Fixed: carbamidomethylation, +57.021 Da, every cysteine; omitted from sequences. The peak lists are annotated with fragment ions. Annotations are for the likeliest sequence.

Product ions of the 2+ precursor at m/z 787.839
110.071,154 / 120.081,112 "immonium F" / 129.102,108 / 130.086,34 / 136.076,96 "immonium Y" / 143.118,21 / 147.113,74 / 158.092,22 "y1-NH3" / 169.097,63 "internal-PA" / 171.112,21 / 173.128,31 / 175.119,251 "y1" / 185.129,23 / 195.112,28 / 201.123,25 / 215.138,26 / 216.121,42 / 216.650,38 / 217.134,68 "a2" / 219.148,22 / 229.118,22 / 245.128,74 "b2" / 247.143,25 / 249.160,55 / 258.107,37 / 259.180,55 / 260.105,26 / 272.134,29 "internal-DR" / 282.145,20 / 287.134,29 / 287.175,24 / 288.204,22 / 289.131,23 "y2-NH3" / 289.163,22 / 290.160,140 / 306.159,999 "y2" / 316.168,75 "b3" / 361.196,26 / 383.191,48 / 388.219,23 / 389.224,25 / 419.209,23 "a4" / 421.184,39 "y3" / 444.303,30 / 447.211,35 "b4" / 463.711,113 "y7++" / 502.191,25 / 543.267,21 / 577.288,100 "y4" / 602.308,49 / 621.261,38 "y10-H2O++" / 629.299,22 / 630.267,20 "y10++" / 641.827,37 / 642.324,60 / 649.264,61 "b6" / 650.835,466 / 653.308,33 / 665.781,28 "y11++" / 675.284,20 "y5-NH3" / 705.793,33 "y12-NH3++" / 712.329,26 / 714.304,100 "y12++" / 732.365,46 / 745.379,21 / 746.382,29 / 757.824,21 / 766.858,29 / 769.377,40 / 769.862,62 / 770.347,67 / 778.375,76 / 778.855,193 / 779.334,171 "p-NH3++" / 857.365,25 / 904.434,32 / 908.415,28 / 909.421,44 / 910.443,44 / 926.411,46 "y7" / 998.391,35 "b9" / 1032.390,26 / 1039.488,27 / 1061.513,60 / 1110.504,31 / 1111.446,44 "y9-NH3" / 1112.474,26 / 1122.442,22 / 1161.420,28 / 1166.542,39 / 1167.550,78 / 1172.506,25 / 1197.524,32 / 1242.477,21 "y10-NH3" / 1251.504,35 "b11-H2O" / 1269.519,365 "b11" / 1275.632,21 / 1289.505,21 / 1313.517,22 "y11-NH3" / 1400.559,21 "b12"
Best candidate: FPAMSDAYDRDMR [99%]
Modifications: none; Elemental formula: C66H99N19O22S2; Theoretical neutral mass: 1573.6653 Da; Intensity explained: 50%; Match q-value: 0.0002; Neutral mass: 1573.663 Da; Order not shown by the fragments: S5-D6, A7-D9

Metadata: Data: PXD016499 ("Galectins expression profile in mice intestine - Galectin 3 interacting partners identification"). Species of origin: Mus musculus. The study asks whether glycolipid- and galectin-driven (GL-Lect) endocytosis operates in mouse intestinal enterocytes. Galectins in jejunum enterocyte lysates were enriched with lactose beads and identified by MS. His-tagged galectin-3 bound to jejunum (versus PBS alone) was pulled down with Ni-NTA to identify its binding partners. Sample conditions: strain: C57BL/6; material: jejunum enterocytes. Proteolysis was carried out with trypsin. The spectra were recorded with HCD fragmentation.